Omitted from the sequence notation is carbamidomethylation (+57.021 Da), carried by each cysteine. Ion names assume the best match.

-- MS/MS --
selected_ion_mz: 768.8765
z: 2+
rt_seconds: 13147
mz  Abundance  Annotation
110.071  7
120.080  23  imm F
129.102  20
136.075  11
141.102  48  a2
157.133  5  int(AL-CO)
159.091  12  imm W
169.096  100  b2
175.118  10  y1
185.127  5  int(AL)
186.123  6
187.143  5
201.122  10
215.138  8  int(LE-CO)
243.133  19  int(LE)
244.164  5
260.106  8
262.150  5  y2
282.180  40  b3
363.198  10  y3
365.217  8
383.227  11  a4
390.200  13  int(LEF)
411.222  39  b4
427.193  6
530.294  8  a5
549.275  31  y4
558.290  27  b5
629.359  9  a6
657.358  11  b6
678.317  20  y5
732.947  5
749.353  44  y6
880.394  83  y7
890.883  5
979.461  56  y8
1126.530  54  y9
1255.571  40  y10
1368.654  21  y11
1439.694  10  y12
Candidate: PALEFVMAEWTSR (confident, 99%)
Modified residues: none
Formula: C70H105N17O20S
Precursor mass error: -3.8 ppm
From protein: Importin-9 (IPO9, Q96P70)
Position in protein: 834-846
Order not shown by the fragments: none

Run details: Source organism: Homo sapiens. The sample: material: glioblastoma cell line cells. Peptides were fragmented with HCD.